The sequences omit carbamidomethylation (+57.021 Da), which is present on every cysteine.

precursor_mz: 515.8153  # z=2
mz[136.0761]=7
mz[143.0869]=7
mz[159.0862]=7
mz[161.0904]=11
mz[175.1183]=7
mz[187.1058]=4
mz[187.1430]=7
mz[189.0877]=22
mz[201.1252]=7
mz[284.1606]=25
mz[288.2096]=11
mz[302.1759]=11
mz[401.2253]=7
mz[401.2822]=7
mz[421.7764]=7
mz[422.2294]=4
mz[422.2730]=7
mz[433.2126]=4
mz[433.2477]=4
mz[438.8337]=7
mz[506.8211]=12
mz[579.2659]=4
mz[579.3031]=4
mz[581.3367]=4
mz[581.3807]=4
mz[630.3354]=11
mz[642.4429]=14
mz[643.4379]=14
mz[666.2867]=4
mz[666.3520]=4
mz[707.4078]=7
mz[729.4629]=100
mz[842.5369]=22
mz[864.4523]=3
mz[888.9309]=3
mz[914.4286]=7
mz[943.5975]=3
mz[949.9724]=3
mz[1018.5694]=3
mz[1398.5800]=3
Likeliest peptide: STISQLLLR
Reliability: very high, 99%
Competing matches: n/a
Explained intensity: 61%
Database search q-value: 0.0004
Order not fixed by the main ion series: S4-L6
Annotated peaks: 729.46 = y6; 284.16 = b3-H2O; 842.54 = y7; 189.09 = b2; 506.82 = precursor-H2O++; 161.09 = a2; 302.18 = b3; 630.34 = b6; 175.12 = y1; 201.13 = int. IS; 401.28 = y3; 421.78 = y7++; 943.60 = y8

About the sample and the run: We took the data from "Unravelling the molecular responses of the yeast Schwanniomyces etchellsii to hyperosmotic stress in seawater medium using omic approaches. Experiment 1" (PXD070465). Experimental condition: organism: Schwanniomyces etchellsii; strain: CECT 11406; material: yeast cells. enzyme=trypsin. Analysis was carried out on TripleTOF 6600+.